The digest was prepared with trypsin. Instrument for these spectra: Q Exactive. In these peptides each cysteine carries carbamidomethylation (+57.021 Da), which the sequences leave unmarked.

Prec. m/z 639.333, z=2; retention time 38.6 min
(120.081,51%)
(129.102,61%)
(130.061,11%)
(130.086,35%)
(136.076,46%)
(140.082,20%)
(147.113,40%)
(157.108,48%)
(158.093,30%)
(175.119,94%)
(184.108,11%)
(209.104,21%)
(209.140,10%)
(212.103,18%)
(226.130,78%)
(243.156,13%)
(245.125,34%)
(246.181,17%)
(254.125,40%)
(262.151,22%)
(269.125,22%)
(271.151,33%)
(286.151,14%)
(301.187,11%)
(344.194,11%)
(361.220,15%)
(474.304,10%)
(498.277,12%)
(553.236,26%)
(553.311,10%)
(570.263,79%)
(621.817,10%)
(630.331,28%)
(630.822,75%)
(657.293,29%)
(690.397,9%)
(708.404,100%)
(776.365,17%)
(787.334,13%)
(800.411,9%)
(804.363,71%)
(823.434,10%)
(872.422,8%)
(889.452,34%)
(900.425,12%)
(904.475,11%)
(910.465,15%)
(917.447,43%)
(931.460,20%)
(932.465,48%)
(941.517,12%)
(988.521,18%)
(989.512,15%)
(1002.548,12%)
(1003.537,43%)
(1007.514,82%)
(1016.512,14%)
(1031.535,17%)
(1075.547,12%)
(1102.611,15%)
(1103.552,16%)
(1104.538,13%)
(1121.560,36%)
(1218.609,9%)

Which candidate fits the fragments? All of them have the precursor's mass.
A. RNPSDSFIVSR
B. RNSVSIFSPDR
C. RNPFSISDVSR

(A)
The b and y ion matches total 16 for A, 6 for B and 10 for C.

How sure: 99%
Fragment annotation: 175.119 = y1, 262.151 = y2, 361.220 = y3, 474.304 = y4, 708.404 = y6, 823.434 = y7, 910.465 = y8, 1007.514 = y9, 1121.560 = y10, 271.151 = b2, 570.263 = b5, 657.293 = b6, 804.363 = b7, 917.447 = b8, 1016.512 = b9, 1103.552 = b10, 157.108 = y1-H2O, 158.093 = y1-NH3, 245.125 = y2-NH3, 344.194 = y3-NH3, 690.397 = y6-H2O, 989.512 = y9-H2O, 1104.538 = y10-NH3, 254.125 = b2-NH3, 553.236 = b5-NH3, 787.334 = b7-NH3, 900.425 = b8-NH3, 243.156 = a2, 776.365 = a7, 889.452 = a8, 988.521 = a9, 1075.547 = a10, 630.331 = parent-H2O 2+, 630.822 = parent-NH3 2+, 184.108 = NP-CO internal, 212.103 = NP internal, 120.081 = Imm-F